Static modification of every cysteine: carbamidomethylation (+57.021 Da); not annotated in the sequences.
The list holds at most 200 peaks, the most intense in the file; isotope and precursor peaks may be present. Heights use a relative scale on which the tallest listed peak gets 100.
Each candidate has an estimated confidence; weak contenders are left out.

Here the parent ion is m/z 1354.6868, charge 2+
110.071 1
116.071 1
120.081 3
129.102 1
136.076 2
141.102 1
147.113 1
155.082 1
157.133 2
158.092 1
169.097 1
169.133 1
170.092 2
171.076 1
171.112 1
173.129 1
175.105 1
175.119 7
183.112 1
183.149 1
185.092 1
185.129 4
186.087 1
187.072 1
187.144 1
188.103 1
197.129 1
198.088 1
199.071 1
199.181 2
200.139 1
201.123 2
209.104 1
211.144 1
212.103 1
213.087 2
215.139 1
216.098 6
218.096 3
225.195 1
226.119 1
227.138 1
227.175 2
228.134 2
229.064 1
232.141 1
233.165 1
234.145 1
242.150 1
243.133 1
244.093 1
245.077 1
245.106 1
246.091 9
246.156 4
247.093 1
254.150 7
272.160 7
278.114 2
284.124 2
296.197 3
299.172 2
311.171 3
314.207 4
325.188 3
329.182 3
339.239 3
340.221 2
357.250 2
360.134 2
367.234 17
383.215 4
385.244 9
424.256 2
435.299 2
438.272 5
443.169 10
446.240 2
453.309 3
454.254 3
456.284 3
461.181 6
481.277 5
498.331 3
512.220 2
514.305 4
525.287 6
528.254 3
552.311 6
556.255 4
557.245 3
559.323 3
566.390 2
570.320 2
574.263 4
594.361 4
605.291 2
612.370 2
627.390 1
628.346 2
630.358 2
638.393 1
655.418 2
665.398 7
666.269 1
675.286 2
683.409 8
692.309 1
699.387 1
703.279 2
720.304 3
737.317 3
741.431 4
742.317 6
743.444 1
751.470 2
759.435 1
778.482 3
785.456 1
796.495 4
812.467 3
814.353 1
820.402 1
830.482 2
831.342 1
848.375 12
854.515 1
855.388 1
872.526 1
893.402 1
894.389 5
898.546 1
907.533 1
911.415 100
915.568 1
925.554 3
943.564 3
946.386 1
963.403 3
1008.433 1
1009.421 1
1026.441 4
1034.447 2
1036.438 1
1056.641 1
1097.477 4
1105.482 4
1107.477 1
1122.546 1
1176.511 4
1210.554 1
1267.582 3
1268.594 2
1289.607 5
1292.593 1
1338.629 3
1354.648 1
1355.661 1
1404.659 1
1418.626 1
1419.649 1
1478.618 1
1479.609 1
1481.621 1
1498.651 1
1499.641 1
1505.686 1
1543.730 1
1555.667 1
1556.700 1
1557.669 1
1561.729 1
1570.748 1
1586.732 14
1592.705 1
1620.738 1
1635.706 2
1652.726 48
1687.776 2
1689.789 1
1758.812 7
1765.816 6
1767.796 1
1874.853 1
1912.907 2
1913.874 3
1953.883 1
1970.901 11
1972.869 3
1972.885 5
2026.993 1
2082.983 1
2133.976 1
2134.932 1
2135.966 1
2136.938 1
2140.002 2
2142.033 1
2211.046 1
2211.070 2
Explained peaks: 175.119 [y1 +R] | 246.156 [y2 +A] | 383.215 [y3 +H] | 454.254 [y4 +A] | 525.287 [y5 +A] | 814.353 [y7 +CE] | 911.415 [y8 +P] | 1026.441 [y9 +D] | 1097.477 [y10 +A] | 1210.554 [y11 +L] | 1267.582 [y12 +G] | 1338.629 [y13 +A] | 1498.651 [y14 +C] | 1555.667 [y15 +G] | 1652.726 [y16 +P] | 1765.816 [y17 +L] | 2082.983 [y20 +GLF] | 2140.002 [y21 +G] | 2211.070 [y22 +A] | 185.129 [b2 +AL] | 272.160 [b3 +S] | 385.244 [b4 +L] | 498.331 [b5 +L] | 683.409 [b8 +AGG] | 796.495 [b9 +L] | 943.564 [b10 +F] | 1056.641 [b11 +L] | 158.092 [y1-NH3] | 893.402 [y8-H2O] | 894.389 [y8-NH3] | 1008.433 [y9-H2O] | 1009.421 [y9-NH3] | 1481.621 [y14-NH3] | 1635.706 [y16-NH3] | 254.150 [b3-H2O] | 367.234 [b4-H2O] | 665.398 [b8-H2O] | 778.482 [b9-H2O] | 925.554 [b10-H2O] | 157.133 [a2] | 357.250 [a4] | 655.418 [a8] | 915.568 [a10] | 155.082 [int. PG] | 171.112 [int. GL] | 173.129 [int. LS-CO] | 183.112 [int. LS-H2O] | 183.149 [int. LP-CO] | 185.092 [int. DP-CO] | 186.087 [int. AGG] | 187.072 [int. AD] | 199.181 [int. LL-CO] | 201.123 [int. LS] | 209.104 [int. AH] | 211.144 [int. LP] | 213.087 [int. DP] | 227.175 [int. LL] | 228.134 [int. GGL] | 242.150 [int. LAG] | 284.124 [int. ADP] | 296.197 [int. LSL-H2O] | 299.172 [int. LAGG] | 314.207 [int. LSL] | 443.169 [int. PGCAG] | 556.255 [int. PGCAGL] | 666.269 [int. PCEAAH] | 110.071 [immonium H] | 120.081 [immonium F] | 1268.594 [y12 M+1]
Best hit: ALSLLAGGLFLPGCAGLADPCEAAHAR (99%)
Elemental formula: C118H190N34O35S2
Theoretical neutral mass: 2707.3574 Da
Bonds covered: 24 of 26
Order not shown by the fragments: A1-L2, C21-E22

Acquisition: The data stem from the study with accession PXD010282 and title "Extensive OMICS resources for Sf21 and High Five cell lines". Species listed for the study: Spodoptera frugiperda and Trichoplusia ni. Sample details: strain: Sf21; material: cells; extract: tryptic peptides, high pH reversed-phase prefractionated; method: MaxQuant Andromeda peak list, HCD FTMS. The proteins underwent trypsin digestion. The peak lists were processed by MaxQuant, which moves fragments of known charge to their 1+ m/z.